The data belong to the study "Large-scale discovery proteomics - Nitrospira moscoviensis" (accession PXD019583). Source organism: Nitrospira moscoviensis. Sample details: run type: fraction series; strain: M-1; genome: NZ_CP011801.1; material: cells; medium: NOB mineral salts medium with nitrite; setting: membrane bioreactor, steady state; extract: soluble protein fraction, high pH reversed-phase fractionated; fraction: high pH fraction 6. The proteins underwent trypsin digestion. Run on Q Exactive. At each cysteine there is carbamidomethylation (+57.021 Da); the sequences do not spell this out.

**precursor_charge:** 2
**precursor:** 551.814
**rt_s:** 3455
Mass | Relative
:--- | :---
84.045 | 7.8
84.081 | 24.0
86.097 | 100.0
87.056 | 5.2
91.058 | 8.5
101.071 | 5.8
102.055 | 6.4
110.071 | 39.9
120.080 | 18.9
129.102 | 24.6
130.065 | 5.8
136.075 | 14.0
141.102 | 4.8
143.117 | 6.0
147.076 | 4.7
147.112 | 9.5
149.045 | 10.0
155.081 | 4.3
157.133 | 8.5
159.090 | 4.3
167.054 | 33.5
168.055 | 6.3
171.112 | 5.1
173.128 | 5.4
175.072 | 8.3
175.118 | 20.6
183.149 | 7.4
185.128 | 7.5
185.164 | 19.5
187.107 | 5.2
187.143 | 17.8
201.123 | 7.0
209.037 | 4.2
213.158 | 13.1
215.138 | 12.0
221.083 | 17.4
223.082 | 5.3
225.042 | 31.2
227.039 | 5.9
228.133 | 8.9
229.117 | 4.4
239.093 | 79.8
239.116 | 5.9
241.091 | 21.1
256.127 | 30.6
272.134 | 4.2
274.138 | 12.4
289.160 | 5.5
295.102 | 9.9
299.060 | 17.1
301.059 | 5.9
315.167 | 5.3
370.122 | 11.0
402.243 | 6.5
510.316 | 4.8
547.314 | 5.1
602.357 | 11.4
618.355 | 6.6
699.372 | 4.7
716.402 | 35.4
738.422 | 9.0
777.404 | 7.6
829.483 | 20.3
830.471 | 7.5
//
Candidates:
#1 SSVINSLLNR | firm, 99%
PTMs: none | Monoisotopic mass: 1101.6142 Da | Bonds covered: 7 of 9 | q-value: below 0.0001 | Protein: Probable GTP-binding protein EngB (engB, A0A0K2GJ84) | Location: 37-46 | Species: Nitrospira moscoviensis
Fragment matches:
- y1, 175.118
- y2, 289.160
- y3, 402.243
- y5, 602.357
- y6, 716.402
- y7, 829.483
- b2, 175.072
- b3, 274.138
- y2-NH3, 272.134
- y6-NH3, 699.372
- b3-H2O, 256.127
- a2, 147.076
- int INS, 315.167
- imm(L/I), 86.097
- imm(N), 87.056